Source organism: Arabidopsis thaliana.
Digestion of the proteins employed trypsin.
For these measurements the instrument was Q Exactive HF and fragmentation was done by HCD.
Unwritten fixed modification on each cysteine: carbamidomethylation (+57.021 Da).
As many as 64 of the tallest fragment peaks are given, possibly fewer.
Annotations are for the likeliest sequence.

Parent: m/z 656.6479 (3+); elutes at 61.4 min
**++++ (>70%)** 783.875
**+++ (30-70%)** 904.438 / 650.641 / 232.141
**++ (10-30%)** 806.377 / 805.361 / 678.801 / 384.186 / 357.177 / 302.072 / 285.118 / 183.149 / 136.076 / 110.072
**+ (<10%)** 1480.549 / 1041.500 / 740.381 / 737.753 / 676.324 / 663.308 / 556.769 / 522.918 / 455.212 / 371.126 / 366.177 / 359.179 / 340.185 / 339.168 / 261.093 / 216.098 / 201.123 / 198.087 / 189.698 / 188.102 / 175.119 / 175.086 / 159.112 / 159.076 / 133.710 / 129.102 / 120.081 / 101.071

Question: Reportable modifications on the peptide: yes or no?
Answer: No, none to report.

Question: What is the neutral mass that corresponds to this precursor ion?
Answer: The m/z less the proton mass (1.00728), all multiplied by 3, is 1966.922 Da.

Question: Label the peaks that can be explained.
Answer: 175.119 [y(1)] | 232.141 [y(2)] | 676.324 [y(6)] | 805.361 [y(7)] | 904.438 [y(8)] | 1041.500 [y(9)] | 556.769 [y(10)^2] | 678.801 [y(12)^2] | 783.875 [y(14)^2] | 216.098 [b(2)] | 198.087 [b(2)-H2O] | 285.118 [b(3)-H2O] | 384.186 [b(4)-H2O] | 101.071 [a(1)] | 188.102 [a(2)] | 650.641 [p-H2O^3] | 201.123 [int SL] | 340.185 [int PIE] | 366.177 [int HVE] | 455.212 [int PIED] | 663.308 [int PIEDAH] | 110.072 [immonium H]

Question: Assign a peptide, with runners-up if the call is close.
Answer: QSSVPIEDAHVEESLDGR
Reliability: almost certain

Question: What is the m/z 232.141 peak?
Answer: The peak at m/z 232.141 is y(2): the last 2 residues (GR), charge 1+.

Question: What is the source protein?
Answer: Inactive exonuclease DIS3L2 (SOV, Q0WPN0), residues 33 to 50; the same sequence is also encoded elsewhere (other genes: 1).

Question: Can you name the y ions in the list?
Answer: y1, y2, y6, y7, y8, y9, y10, y12 and y14.

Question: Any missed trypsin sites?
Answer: No missed sites.